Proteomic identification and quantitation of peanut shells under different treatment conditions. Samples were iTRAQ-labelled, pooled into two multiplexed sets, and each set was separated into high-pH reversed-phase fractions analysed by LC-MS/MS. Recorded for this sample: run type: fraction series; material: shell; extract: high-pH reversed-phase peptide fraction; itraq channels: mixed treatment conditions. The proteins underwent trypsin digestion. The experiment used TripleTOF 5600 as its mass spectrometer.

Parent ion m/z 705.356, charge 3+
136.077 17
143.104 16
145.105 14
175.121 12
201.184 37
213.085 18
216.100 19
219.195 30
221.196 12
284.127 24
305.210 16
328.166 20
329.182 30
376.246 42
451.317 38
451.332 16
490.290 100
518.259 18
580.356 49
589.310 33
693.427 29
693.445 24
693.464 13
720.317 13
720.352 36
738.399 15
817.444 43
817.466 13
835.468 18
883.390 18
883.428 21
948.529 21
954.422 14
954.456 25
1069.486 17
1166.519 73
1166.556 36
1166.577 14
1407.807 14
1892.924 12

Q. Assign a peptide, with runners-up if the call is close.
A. (+304.21)-ANPFTLPDAYMASQQR
Confidence: very strong, 99%
Other contenders: none

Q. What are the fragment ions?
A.
- 136.077: imm. Y
- 175.121: y1
- 216.100: internal SQ
- 284.127: internal PDA
- 376.246: b1
- 490.290: b2
- 518.259: y4
- 589.310: y5
- 720.352: y6
- 817.444: b5-H2O
- 835.468: b5
- 883.428: y7
- 948.529: b6
- 954.456: y8
- 1069.486: y9
- 1166.519: y10

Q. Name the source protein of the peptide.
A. TBCC domain-containing protein 1 (Ahy_A06g026663, A0A445CL94), residues 489 to 504; number of other genes with the same peptide: 1.

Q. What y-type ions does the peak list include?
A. y1, y4, y5, y6, y7, y8, y9 and y10.

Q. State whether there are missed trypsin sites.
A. No.

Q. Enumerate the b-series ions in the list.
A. b1, b2, b5 and b6.